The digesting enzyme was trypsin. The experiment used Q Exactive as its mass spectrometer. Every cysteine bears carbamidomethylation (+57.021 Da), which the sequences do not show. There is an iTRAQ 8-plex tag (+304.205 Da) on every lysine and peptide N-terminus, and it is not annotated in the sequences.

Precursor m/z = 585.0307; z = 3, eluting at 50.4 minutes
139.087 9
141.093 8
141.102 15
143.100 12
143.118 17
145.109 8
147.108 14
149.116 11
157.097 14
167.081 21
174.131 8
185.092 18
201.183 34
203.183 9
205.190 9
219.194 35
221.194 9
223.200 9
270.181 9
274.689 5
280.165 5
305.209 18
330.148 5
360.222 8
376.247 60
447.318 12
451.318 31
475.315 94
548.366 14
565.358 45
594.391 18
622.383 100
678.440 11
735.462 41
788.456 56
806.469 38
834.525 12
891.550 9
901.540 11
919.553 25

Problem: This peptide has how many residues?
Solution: 10 amino acid residues.

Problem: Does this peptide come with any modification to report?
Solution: Modifications to report: none.

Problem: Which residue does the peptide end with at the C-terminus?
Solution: That is lysine (K).

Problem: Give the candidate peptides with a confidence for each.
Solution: FILLRSPGNK
Certainty: highly likely
Next best: none found

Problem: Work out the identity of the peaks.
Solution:
mz,ion
622.383,y3
788.456,y5-H2O
565.358,b2
806.469,y5
451.318,y1
678.440,b3
360.222,y4²⁺

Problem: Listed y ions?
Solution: y1, y3, y4 and y5.

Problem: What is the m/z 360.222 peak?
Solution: Ion y4²⁺ is the peak at m/z 360.222: the last 4 residues (PGNK), charge 2+.

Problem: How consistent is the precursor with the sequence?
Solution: By calculation the m/z is 585.0363, which means an error of -9.6 ppm.